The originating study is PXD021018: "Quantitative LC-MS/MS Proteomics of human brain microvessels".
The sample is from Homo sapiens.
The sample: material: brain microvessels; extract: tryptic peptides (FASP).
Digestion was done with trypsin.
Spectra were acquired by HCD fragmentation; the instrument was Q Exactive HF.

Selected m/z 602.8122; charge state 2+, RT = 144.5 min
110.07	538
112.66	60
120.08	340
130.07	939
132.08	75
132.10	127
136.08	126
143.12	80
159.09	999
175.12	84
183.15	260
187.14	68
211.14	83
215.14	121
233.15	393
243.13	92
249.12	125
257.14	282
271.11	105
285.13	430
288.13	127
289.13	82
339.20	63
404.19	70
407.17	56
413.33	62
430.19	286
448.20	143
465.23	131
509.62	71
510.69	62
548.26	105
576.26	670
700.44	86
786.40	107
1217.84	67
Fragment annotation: 132.10 is y_1+ +L, 233.15 is y_2+ +T, 285.13 is b_2+ +HF, 448.20 is b_3+ +Y, 576.26 is b_4+ +Q, 786.40 is b_6+ +PI, 215.14 is y_2-H2O+, 430.19 is b_3-H2O+, 257.14 is a_2+, 548.26 is a_4+, 183.15 is int. PI-CO, 211.14 is int. PI, 288.13 is int. WT, 339.20 is int. QPI, 110.07 is immonium H, 120.08 is immonium F, 136.08 is immonium Y, 159.09 is immonium W
Matches:
* HFYQPIWTL | very strong
Mods: none
Calculated mass: 1203.6077 Da
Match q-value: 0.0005
Protein: Sulfide:quinone oxidoreductase, mitochondrial (SQOR, Q9Y6N5)
Residues: 80-88
Protein's organism: Homo sapiens
Measured neutral mass: 1203.610 Da
Residues whose order the peaks leave open: H1-F2, P5-I6